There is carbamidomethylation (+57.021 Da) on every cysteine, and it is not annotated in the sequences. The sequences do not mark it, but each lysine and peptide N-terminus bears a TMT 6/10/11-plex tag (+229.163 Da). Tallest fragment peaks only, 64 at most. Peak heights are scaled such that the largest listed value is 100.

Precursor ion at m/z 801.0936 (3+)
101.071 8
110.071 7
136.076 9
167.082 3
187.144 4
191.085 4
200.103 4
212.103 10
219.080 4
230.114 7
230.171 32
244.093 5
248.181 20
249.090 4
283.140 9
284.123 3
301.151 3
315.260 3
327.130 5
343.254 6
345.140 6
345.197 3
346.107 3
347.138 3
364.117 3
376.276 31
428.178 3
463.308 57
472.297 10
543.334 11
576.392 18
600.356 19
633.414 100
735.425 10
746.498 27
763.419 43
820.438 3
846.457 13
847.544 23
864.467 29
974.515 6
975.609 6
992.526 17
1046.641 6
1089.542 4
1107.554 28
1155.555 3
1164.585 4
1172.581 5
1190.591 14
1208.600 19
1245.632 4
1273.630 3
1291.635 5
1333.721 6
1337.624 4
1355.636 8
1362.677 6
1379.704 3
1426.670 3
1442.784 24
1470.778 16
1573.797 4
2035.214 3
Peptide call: IEAGYTQDTM[Oxidation]AQTIGLSK
Certainty: 99%
Close rivals: none
Elemental formula: C98[13C]8H175N23[15N]2O35S | Monoisotopic mass: 2400.2612 Da | Precursor error: -0.9 ppm | Explained intensity: 84% | Cleavages seen: 17 of 17 | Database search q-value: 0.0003 | Stretches of unproven order: none
Peak identities: imm. Q = 101.071, imm. Y = 136.076, int(M[Oxidation]A-28) = 191.085, int(AQ) = 200.103, int(TQ-18) = 212.103, int(M[Oxidation]A) = 219.080, int(TQ) = 230.114, tag ion = 230.171, int(QD) = 244.093, int(TM[Oxidation]) = 249.090, int(AQT-18) = 283.140, int(AQT) = 301.151, a1 = 315.260, int(TQD-18) = 327.130, b1 = 343.254, int(TQD) = 345.140, int(DTM[Oxidation]-18) = 346.107, int(M[Oxidation]AQ) = 347.138, int(DTM[Oxidation]) = 364.117, y1 = 376.276, y2 = 463.308, b2 = 472.297, b3 = 543.334, y3 = 576.392, b4 = 600.356, y4 = 633.414, a5 = 735.425, y5 = 746.498, b5 = 763.419, b6-18 = 846.457, y6 = 847.544, b6 = 864.467, b7-18 = 974.515, y7 = 975.609, b7 = 992.526, y8 = 1046.641, b8-18 = 1089.542, b8 = 1107.554, b9-18 = 1190.591, b9 = 1208.600, b10-64 = 1291.635, b10-18 = 1337.624, b10 = 1355.636, b11-64 = 1362.677, b11 = 1426.670

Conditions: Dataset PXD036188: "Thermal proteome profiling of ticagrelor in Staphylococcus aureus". The origin of the sample is Staphylococcus aureus. Experimental condition: tmt mix: ticagrelor doses and temperatures (2D thermal proteome profiling). The proteins underwent trypsin digestion. Acquisition instrument: Q Exactive.